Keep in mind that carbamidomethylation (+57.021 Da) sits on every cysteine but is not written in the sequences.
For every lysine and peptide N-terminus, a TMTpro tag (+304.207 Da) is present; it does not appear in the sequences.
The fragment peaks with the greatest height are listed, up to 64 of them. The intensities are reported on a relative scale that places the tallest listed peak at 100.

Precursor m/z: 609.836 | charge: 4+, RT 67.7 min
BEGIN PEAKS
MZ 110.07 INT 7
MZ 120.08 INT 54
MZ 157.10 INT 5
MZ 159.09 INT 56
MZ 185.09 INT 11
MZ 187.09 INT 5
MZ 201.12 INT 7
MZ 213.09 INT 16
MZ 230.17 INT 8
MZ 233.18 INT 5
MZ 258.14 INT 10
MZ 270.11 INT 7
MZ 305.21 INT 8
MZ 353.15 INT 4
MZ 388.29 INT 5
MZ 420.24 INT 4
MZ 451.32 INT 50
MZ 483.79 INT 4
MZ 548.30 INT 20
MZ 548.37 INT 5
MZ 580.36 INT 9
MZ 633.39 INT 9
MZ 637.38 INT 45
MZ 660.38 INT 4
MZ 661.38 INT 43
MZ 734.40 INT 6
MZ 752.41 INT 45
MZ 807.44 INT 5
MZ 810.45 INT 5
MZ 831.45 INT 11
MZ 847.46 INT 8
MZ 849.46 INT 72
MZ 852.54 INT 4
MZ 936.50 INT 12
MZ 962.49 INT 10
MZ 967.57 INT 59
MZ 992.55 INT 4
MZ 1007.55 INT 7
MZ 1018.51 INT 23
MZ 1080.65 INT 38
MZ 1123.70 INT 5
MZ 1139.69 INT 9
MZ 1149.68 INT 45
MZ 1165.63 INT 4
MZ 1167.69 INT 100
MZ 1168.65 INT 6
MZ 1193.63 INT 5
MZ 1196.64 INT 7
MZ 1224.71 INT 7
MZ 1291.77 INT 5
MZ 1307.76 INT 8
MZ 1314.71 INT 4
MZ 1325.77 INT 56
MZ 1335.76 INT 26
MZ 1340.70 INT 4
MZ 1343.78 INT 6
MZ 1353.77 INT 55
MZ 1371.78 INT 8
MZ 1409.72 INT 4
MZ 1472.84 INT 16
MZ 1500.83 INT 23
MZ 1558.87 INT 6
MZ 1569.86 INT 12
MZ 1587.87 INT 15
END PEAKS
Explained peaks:
451.32 y(1)+
580.36 y(2)+
637.38 y(3)+
752.41 y(4)+
849.46 y(5)+
936.50 y(6)+
420.24 b(1)+
852.54 b(2)+
967.57 b(3)+
1080.65 b(4)+
1167.69 b(5)+
1353.77 b(6)+
1500.83 b(7)+
1587.87 b(8)+
734.40 y(4)-H2O+
831.45 y(5)-H2O+
1149.68 b(5)-H2O+
1335.76 b(6)-H2O+
1569.86 b(8)-H2O+
1139.69 a(5)+
1325.77 a(6)+
1472.84 a(7)+
157.10 int SP-CO
185.09 int SP
201.12 int IS
213.09 int PN[+0.9840]
270.11 int PN[+0.9840]G
120.08 F immonium
159.09 W immonium
305.21 cleaved tag
Suggested sequence: DKDISWFSPN[+0.9840]GEK (confident)
Modifications: deamidation on N10; Calculated monoisotopic mass: 2435.3154 Da; Species: Rattus norvegicus; Observed mass: 2435.315 Da; Order not fixed by the main ion series: none

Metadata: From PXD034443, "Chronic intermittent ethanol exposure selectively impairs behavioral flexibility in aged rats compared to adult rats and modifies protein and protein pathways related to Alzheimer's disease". The sample material stems from Rattus norvegicus. Sample conditions: material: hippocampus; time: aged (70 weeks old at start); tmt mix: ethanol gavage and water gavage rats; fraction: 3. The digest was prepared with trypsin. What were the spectra measured on? Q Exactive HF.